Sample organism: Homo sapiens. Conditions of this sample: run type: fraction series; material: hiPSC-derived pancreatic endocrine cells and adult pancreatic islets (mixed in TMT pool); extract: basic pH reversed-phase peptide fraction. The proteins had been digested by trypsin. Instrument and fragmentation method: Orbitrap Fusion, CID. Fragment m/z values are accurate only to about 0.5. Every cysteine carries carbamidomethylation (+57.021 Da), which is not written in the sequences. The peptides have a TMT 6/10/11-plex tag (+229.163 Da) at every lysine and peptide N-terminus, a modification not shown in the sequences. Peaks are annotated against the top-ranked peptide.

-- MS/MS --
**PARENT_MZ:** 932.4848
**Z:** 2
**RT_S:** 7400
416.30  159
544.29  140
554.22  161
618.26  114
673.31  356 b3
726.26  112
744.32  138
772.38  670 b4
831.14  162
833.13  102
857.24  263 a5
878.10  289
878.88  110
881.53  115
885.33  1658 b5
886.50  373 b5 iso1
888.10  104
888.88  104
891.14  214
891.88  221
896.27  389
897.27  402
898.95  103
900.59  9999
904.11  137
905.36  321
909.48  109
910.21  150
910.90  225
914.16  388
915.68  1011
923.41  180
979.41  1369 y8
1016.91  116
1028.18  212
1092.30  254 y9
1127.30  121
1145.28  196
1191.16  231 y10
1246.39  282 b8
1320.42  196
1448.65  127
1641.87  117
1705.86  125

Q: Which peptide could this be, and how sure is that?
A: WQEVIPYTPAM[Oxidation]QR
Confidence in the match: very strong, 99%
Could also be: -

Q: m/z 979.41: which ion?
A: Ion y8 is the peak at m/z 979.41: the last 8 residues (PYTPAMQR), charge 1+.

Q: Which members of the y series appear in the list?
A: y8, y9 and y10.

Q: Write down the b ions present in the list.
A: b3, b4, b5 and b8.

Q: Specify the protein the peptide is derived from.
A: Heme oxygenase 1 (HMOX1, P09601), residues 101 to 113.